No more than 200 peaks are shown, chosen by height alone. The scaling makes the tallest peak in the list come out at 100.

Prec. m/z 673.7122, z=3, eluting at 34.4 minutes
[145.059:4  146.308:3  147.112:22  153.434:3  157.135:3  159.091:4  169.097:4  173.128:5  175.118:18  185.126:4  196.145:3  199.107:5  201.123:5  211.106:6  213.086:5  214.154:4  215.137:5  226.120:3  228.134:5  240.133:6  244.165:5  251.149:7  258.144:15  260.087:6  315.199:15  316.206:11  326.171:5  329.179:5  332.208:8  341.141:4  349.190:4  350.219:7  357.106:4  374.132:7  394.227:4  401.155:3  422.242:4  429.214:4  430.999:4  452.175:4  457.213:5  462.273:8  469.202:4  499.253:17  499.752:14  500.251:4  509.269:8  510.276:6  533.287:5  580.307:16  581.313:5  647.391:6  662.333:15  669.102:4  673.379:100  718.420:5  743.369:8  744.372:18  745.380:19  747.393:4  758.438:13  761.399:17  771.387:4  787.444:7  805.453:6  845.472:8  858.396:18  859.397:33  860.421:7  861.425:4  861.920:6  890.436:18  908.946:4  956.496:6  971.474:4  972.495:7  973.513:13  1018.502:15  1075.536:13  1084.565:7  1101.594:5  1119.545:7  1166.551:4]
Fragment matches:
y1 +K	147.11
y7	758.44
y8 +S	845.47
y9 +Q	973.51
y10 +Q	1101.59
b2 +HL	251.15
b3 +V	350.22
b6 +PTV	647.39
b7 +A	718.42
b8 +S	805.45
y9-NH3	956.50
y10-NH3	1084.57
b3-H2O	332.21
b4-H2O(2+)	215.14
b8-H2O	787.44
b8-H2O(2+)	394.23
VAS-H2O internal	240.13
VAS internal	258.14
SLQ internal	329.18
Match: HLVPTVASLQQSPSVAEKK (firm)
Modifications: none
Molecular formula: C89H151N25O28
Precursor mass error: -0.6 ppm
Explained intensity: 21%
Cleavages seen: 10 of 18
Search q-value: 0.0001
Protein: Importin-beta N-terminal domain-containing protein (TGGT1_253730, S7VVD4)
Protein's organism: Toxoplasma gondii
Measured neutral mass: 2018.115 Da
Residues the ladder does not order: H1-L2, P4-V6, P13-K18
Likely co-fragmented peptide: SGDNLDYASFQK (2+), giving b2 145.06, b3 260.09, b4 374.13, y3 422.24, y4 509.27, y5 580.31, y6 743.37, y7 858.40, y8 971.47

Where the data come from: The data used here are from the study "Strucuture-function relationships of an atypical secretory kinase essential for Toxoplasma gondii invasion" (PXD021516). Organism: Toxoplasma gondii GT1. Digestion: trypsin. Instrument | Q Exactive Plus.